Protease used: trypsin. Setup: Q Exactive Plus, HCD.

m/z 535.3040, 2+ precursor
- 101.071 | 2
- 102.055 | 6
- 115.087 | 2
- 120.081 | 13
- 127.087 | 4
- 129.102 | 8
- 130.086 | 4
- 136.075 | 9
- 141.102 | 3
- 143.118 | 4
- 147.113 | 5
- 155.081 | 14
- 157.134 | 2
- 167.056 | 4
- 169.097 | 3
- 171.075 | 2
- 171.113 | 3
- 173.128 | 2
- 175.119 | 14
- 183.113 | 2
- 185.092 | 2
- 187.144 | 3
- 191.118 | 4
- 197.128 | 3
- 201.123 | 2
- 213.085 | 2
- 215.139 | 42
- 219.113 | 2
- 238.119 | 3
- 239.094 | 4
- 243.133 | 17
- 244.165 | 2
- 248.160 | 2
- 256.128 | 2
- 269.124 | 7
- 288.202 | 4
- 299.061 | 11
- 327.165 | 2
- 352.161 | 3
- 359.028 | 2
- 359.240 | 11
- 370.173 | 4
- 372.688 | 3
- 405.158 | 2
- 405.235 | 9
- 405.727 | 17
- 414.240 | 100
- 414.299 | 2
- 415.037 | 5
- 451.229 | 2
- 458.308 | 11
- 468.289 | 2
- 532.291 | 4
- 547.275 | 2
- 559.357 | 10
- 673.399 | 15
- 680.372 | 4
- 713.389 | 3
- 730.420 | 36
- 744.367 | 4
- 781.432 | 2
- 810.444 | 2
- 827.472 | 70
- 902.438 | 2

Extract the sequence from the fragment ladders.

Precursor neutral mass is 1068.593 Da (m/z 535.3040, charge state 2+).

From a start of water plus a proton (19.018), the y ions read from the C-terminal end:
y1 175.119: +156.101 = R
y2 288.202: +113.083 = L/I
y3 359.240: +71.038 = A
y4 458.308: +99.068 = V
y5 559.357: +101.049 = T
y6 673.399: +114.042 = N
y7 730.420: +57.021 = G
y8 827.472: +97.052 = P
Beyond the last y ion, up to the whole peptide (MH+): 242.13 = a gap consistent with E + L/I, or K + N

Result: (242.13 Da)PGNTVALR, incomplete where a mass is shown. Any L could be I.

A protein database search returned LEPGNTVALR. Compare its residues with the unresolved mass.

The gap of 242.13 is LE, calculated 242.127.
Whole peptide: calculated 1068.593 Da, measured 1068.593.

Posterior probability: 99%
Fragment ions: E immonium at 102.055; internal-PG-CO at 127.087; internal-VA-CO at 143.118; internal-PG at 155.081; internal-VA at 171.113; internal-TV-CO at 173.128; y1+ at 175.119; internal-TV-H2O at 183.113; internal-TV at 201.123; a2+ at 215.139; b2+ at 243.133; internal-PGN at 269.124; y2+ at 288.202; y3+ at 359.240; internal-PGNT at 370.173; y8-H2O++ at 405.235; y8-NH3++ at 405.727; y8++ at 414.240; y4+ at 458.308; y5+ at 559.357; y6+ at 673.399; y7-NH3+ at 713.389; y7+ at 730.420; y8-NH3+ at 810.444; y8+ at 827.472